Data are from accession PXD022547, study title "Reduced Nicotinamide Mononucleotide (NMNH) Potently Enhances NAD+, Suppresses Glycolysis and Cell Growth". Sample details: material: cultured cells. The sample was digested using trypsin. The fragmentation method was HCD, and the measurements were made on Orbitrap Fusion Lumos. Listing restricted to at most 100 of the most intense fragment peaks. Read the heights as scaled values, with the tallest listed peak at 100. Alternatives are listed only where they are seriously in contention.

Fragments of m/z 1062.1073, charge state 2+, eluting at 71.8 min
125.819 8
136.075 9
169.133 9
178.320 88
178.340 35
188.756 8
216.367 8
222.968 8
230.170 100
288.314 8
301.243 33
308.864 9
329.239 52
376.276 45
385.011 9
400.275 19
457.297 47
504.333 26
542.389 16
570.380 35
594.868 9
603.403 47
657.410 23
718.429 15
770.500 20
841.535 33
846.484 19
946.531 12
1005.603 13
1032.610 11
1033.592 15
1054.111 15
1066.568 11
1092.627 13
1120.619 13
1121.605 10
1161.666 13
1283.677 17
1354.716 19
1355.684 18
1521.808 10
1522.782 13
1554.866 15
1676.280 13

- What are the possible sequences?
  [TMT6plex]-VAGISLAYSSVQDVQK[TMT6plex]
Est. probability: 99%

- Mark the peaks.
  {"intact tag": 230.170, "b_1": 329.239, "y_3": 603.403, "b_3": 457.297, "y_1": 376.276, "b_4": 570.380, "a_1": 301.243, "b_7": 841.535, "y_2": 504.333, "b_5": 657.410, "b_6": 770.500, "b_2": 400.275, "y_5": 846.484, "a_4": 542.389, "y_4": 718.429, "Y immonium": 136.075}

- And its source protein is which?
  ADP-ribosylhydrolase ARH3 (ADPRS, Q9NX46), residues 157 to 172.

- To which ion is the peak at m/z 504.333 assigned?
  Assignment for m/z 504.333: y_2, i.e. the last 2 residues (QK), charge 1+.

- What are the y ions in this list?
  y1, y2, y3, y4 and y5.